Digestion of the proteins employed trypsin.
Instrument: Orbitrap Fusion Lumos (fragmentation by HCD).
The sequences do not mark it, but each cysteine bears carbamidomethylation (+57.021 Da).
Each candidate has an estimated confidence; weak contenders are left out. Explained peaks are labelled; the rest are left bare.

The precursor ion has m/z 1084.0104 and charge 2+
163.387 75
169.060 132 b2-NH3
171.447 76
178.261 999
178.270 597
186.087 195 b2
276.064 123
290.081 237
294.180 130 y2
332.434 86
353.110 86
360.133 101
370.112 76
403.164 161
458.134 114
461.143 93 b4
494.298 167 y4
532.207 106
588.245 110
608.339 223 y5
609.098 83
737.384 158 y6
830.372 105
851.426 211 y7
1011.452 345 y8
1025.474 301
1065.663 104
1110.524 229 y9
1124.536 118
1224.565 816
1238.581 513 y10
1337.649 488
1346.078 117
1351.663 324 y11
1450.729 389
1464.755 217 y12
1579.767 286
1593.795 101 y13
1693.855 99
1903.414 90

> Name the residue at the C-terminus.
Lysine (K).

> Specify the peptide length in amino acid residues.
It has 18 residues.

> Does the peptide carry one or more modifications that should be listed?
No modification to report.

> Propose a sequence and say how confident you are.
GQCDLELIQVCNENSLFK (confident)

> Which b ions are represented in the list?
b2 and b4.

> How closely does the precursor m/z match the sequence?
The m/z calculates to 1084.0115, so the error is -1.1 ppm.

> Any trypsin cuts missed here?
Zero missed sites.